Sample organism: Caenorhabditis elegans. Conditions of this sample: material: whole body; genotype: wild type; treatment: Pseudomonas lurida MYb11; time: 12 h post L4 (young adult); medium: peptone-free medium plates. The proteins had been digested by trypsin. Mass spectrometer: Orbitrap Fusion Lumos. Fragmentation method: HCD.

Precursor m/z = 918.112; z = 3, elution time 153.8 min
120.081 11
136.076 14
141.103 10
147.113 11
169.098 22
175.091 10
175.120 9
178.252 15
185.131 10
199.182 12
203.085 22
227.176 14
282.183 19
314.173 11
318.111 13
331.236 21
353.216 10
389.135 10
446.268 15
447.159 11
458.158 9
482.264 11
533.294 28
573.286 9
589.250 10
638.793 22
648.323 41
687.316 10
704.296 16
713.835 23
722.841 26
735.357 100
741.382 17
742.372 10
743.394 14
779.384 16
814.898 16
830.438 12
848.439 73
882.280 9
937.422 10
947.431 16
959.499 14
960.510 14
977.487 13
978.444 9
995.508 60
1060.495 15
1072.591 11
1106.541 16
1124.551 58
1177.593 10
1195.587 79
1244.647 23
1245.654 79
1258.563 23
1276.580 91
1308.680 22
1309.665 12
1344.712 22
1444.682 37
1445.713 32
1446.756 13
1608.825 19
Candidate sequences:
  MADESGIKDLTDPALAEFLSDSDALK [very strong]
Elemental formula: C118H190N28O45S
Explained intensity: 72%
Backbone bonds with an ion: 19 of 25
Source protein: Kynureninase (kynu-1, Q18026)
Species: Caenorhabditis elegans
Observed mass: 2751.314 Da
Peak assignments:
120.081 11 Imm-F
136.076 14 ?
141.103 10 internal PA-CO
147.113 11 y1
169.098 22 internal PA
175.091 10 a2
175.120 9 ?
178.252 15 ?
185.131 10 internal AL
199.182 12 ?
203.085 22 b2
227.176 14 ?
282.183 19 internal PAL
314.173 11 internal LAE
318.111 13 b3
331.236 21 y3
353.216 10 ?
389.135 10 internal DESG
446.268 15 y4
447.159 11 b4
458.158 9 ?
482.264 11 internal PALAE
533.294 28 y5
573.286 9 ?
589.250 10 ?
638.793 22 b12++
648.323 41 y6
687.316 10 b13++
704.296 16 b7
713.835 23 b14-H2O++
722.841 26 b14++
735.357 100 y7
741.382 17 ?
742.372 10 ?
743.394 14 ?
779.384 16 b15++
814.898 16 b16++
830.438 12 y8-H2O
848.439 73 y8
882.280 9 ?
937.422 10 ?
947.431 16 b9
959.499 14 ?
960.510 14 ?
977.487 13 y9-H2O
978.444 9 ?
995.508 60 y9
1060.495 15 b10
1072.591 11 ?
1106.541 16 y10-H2O
1124.551 58 y10
1177.593 10 y11-H2O
1195.587 79 y11
1244.647 23 ?
1245.654 79 ?
1258.563 23 b12-H2O
1276.580 91 b12
1308.680 22 y12
1309.665 12 ?
1344.712 22 ?
1444.682 37 b14
1445.713 32 ?
1446.756 13 ?
1608.825 19 ?